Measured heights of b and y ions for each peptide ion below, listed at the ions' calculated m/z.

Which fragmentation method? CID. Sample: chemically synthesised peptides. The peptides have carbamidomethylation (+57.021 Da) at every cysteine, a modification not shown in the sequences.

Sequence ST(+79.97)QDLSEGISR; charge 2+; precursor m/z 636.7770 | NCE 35
1) 262.151 : 54 [y2]
2) 269.053 : 6 [b2]
3) 281.153 : 1 [y5++]
4) 375.235 : 6 [y3]
5) 381.211 : 3 [y7++]
6) 397.112 : 3 [b3]
7) 432.257 : 55 [y4]
8) 502.754 : 18 [y9++]
9) 512.139 : 15 [b4]
10) 561.299 : 40 [y5]
11) 593.261 : 3 [y10++]
12) 625.223 : 21 [b5]
13) 648.331 : 100 [y6]
14) 712.255 : 6 [b6]
15) 761.415 : 24 [y7]
16) 841.298 : 7 [b7]
17) 876.442 : 32 [y8]
18) 898.319 : 1 [b8]
19) 1004.501 : 15 [y9]
20) 1011.403 : 19 [b9]
21) 1098.435 : 5 [b10]

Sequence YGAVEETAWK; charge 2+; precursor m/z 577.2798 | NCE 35
1) 221.092 : 29 [b2]
2) 292.129 : 39 [b3]
3) 333.192 : 7 [y2]
4) 391.198 : 16 [b4]
5) 404.229 : 7 [y3]
6) 431.719 : 2 [y7++]
7) 467.237 : 4 [y8++]
8) 505.277 : 11 [y4]
9) 520.240 : 6 [b5]
10) 634.320 : 24 [y5]
11) 649.283 : 3 [b6]
12) 750.330 : 2 [b7]
13) 763.362 : 100 [y6]
14) 821.368 : 5 [b8]
15) 862.430 : 50 [y7]
16) 933.468 : 27 [y8]
17) 990.489 : 18 [y9]
18) 1007.447 : 7 [b9]

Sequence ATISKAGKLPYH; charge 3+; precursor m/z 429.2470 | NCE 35
1) 156.077 : 6 [y1]
2) 173.092 : 9 [b2]
3) 265.142 : 4 [y4++]
4) 329.190 : 1 [y5++]
5) 393.219 : 2 [y7++]
6) 416.193 : 11 [y3]
7) 457.266 : 7 [y8++]
8) 500.782 : 28 [y9++]
9) 501.303 : 27 [b5]
10) 529.277 : 7 [y4]
11) 557.324 : 100 [y10++]
12) 565.832 : 7 [b11++]
13) 607.848 : 19 [y11++]
14) 714.393 : 2 [y6]
15) 757.457 : 2 [b8]
16) 785.430 : 4 [y7]

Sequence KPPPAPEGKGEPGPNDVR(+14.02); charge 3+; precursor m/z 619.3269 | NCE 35
1) 189.135 : 4 [y1]
2) 226.155 : 8 [b2]
3) 288.203 : 48 [y2]
4) 307.666 : 1 [y5++]
5) 323.208 : 1 [b3]
6) 336.177 : 1 [y6++]
7) 359.200 : 4 [b7++]
8) 384.704 : 23 [y7++]
9) 403.230 : 1 [y3]
10) 451.758 : 4 [b9++]
11) 477.736 : 3 [y9++]
12) 480.269 : 6 [b10++]
13) 491.298 : 4 [b5]
14) 517.273 : 4 [y4]
15) 541.783 : 4 [y10++]
16) 544.790 : 61 [b11++]
17) 570.294 : 14 [y11++]
18) 588.350 : 6 [b6]
19) 593.317 : 8 [b12++]
20) 614.326 : 3 [y5]
21) 670.354 : 3 [b14++]
22) 671.347 : 4 [y6]
23) 683.341 : 6 [y13++]
24) 717.393 : 4 [b7]
25) 718.860 : 3 [y14++]
26) 727.375 : 3 [b15++]
27) 767.386 : 28 [y15++]
28) 768.400 : 30 [y7]
29) 774.414 : 3 [b8]
30) 784.889 : 100 [b16++]
31) 815.913 : 80 [y16++]
32) 834.423 : 8 [b17++]
33) 864.439 : 15 [y17++]
34) 902.509 : 3 [b9]
35) 954.464 : 5 [y9]
36) 959.531 : 1 [b10]
37) 1088.573 : 9 [b11]

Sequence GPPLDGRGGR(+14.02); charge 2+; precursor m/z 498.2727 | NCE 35
1) 155.081 : 9 [b2]
2) 189.135 : 16 [y1]
3) 246.156 : 4 [y2]
4) 252.134 : 9 [b3]
5) 258.654 : 100 [y5++]
6) 303.178 : 16 [y3]
7) 316.167 : 10 [y6++]
8) 347.188 : 1 [b7++]
9) 365.218 : 5 [b4]
10) 372.709 : 2 [y7++]
11) 375.698 : 2 [b8++]
12) 404.209 : 2 [b9++]
13) 421.236 : 39 [y8++]
14) 459.279 : 3 [y4]
15) 469.762 : 21 [y9++]
16) 480.245 : 76 [b5]
17) 516.300 : 66 [y5]
18) 631.327 : 12 [y6]
19) 693.368 : 7 [b7]
20) 744.411 : 9 [y7]
21) 750.389 : 4 [b8]
22) 807.411 : 25 [b9]
23) 841.464 : 14 [y8]

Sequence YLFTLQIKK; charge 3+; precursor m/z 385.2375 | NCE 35
1) 147.113 : 2 [y1]
2) 277.155 : 19 [b2]
3) 365.745 : 7 [y6++]
4) 439.279 : 100 [y7++]
5) 495.821 : 20 [y8++]
6) 516.350 : 2 [y4]
7) 629.434 : 2 [y5]

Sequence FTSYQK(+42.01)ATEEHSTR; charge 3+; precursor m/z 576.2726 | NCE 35
1) 249.123 : 9 [b2]
2) 363.199 : 1 [y3]
3) 379.675 : 1 [y6++]
4) 430.199 : 3 [y7++]
5) 465.717 : 4 [y8++]
6) 500.258 : 2 [y4]
7) 549.759 : 1 [b9++]
8) 550.770 : 10 [y9++]
9) 614.799 : 7 [y10++]
10) 696.331 : 11 [y11++]
11) 739.847 : 100 [y12++]
12) 790.371 : 13 [y13++]
13) 859.390 : 1 [y7]

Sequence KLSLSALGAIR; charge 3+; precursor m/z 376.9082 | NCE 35
1) 175.119 : 1 [y1]
2) 242.186 : 2 [b2]
3) 265.176 : 1 [y5++]
4) 288.203 : 11 [y2]
5) 344.211 : 32 [y7++]
6) 357.231 : 67 [b7++]
7) 359.240 : 13 [y3]
8) 385.742 : 16 [b8++]
9) 416.262 : 100 [y4]
10) 421.261 : 6 [b9++]
11) 442.302 : 2 [b4]
12) 477.803 : 2 [b10++]
13) 529.334 : 11 [b5]
14) 600.372 : 57 [b6]
15) 713.456 : 7 [b7]

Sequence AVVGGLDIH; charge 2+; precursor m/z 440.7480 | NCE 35
1) 156.077 : 1 [y1]
2) 171.113 : 36 [b2]
3) 269.161 : 8 [y2]
4) 270.181 : 22 [b3]
5) 327.203 : 13 [b4]
6) 355.695 : 95 [y7++]
7) 384.188 : 10 [y3]
8) 405.229 : 3 [y8++]
9) 497.272 : 9 [y4]
10) 554.293 : 25 [y5]
11) 611.315 : 69 [y6]
12) 612.335 : 26 [b7]
13) 710.383 : 100 [y7]

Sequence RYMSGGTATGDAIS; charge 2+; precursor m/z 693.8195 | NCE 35
1) 405.198 : 3 [y4]
2) 451.212 : 4 [b3]
3) 538.244 : 3 [b4]
4) 549.238 : 4 [b11++]
5) 563.267 : 6 [y6]
6) 584.756 : 46 [b12++]
7) 595.266 : 2 [b5]
8) 634.304 : 3 [y7]
9) 641.298 : 100 [b13++]
10) 652.287 : 2 [b6]
11) 753.335 : 3 [b7]
12) 824.372 : 9 [b8]
13) 849.395 : 2 [y10]
14) 925.420 : 6 [b9]
15) 936.427 : 2 [y11]
16) 982.441 : 2 [b10]
17) 1097.468 : 3 [b11]
18) 1168.505 : 19 [b12]

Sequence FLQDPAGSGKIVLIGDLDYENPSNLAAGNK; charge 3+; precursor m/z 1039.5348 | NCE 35
1) 318.177 : 7 [y3]
2) 344.193 : 1 [y7++]
3) 389.214 : 17 [y4]
4) 436.235 : 4 [y9++]
5) 460.251 : 17 [y5]
6) 493.257 : 4 [y10++]
7) 501.256 : 4 [b10++]
8) 504.245 : 10 [b4]
9) 557.778 : 4 [y11++]
10) 573.336 : 13 [y6]
11) 601.298 : 3 [b5]
12) 607.332 : 5 [b12++]
13) 639.310 : 5 [y12++]
14) 663.874 : 6 [b13++]
15) 672.335 : 13 [b6]
16) 687.378 : 13 [y7]
17) 696.823 : 4 [y13++]
18) 720.417 : 9 [b14++]
19) 729.357 : 7 [b7]
20) 748.927 : 6 [b15++]
21) 753.365 : 6 [y14++]
22) 774.410 : 17 [y8]
23) 806.441 : 26 [b16++]
24) 810.879 : 7 [y15++]
25) 816.389 : 10 [b8]
26) 839.389 : 11 [y16++]
27) 862.983 : 20 [b17++]
28) 871.463 : 100 [y9]
29) 873.410 : 28 [b9]
30) 895.931 : 23 [y17++]
31) 920.496 : 37 [b18++]
32) 952.473 : 19 [y18++]
33) 985.506 : 79 [y10]
34) 1001.505 : 18 [b10]
35) 1002.008 : 53 [y19++]
36) 1058.550 : 16 [y20++]
37) 1066.549 : 27 [b20++]
38) 1114.549 : 60 [y11]
39) 1122.597 : 6 [y21++]
40) 1123.571 : 94 [b21++]
41) 1151.108 : 17 [y22++]
42) 1172.097 : 11 [b22++]
43) 1194.624 : 9 [y23++]
44) 1213.658 : 33 [b12]
45) 1215.613 : 25 [b23++]
46) 1223.135 : 8 [y24++]
47) 1258.653 : 18 [y25++]
48) 1272.635 : 26 [b24++]
49) 1277.612 : 31 [y12]
50) 1307.180 : 33 [y26++]
51) 1326.742 : 25 [b13]
52) 1329.177 : 32 [b25++]
53) 1364.693 : 44 [y27++]
54) 1392.639 : 24 [y13]
55) 1400.214 : 45 [b27++]
56) 1428.722 : 18 [y28++]
57) 1439.826 : 25 [b14]
58) 1485.264 : 5 [y29++]
59) 1496.847 : 3 [b15]
60) 1505.723 : 11 [y14]
61) 1611.874 : 5 [b16]
62) 1620.750 : 3 [y15]
63) 1677.771 : 19 [y16]
64) 1724.958 : 5 [b17]
65) 1839.985 : 4 [b18]

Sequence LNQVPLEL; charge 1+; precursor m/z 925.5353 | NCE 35
1) 356.193 : 6 [b3]
2) 455.261 : 15 [b4]
3) 471.281 : 100 [y4]
4) 552.314 : 2 [b5]
5) 570.350 : 7 [y5]
6) 665.398 : 8 [b6]
7) 698.408 : 5 [y6]
8) 794.441 : 48 [b7]
9) 812.451 : 3 [y7]

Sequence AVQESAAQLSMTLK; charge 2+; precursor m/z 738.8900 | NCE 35
1) 260.197 : 7 [y2]
2) 299.171 : 9 [b3]
3) 361.245 : 34 [y3]
4) 428.214 : 16 [b4]
5) 446.252 : 2 [y8++]
6) 492.285 : 89 [y4]
7) 515.246 : 23 [b5]
8) 525.287 : 7 [y10++]
9) 579.317 : 100 [y5]
10) 586.283 : 39 [b6]
11) 653.837 : 80 [y12++]
12) 657.320 : 36 [b7]
13) 692.401 : 57 [y6]
14) 703.371 : 5 [y13++]
15) 785.379 : 27 [b8]
16) 820.460 : 61 [y7]
17) 891.497 : 82 [y8]
18) 898.463 : 75 [b9]
19) 962.534 : 43 [y9]
20) 985.495 : 82 [b10]
21) 1049.566 : 43 [y10]
22) 1116.535 : 20 [b11]
23) 1178.609 : 27 [y11]
24) 1217.583 : 14 [b12]
25) 1306.667 : 5 [y12]
26) 1330.667 : 20 [b13]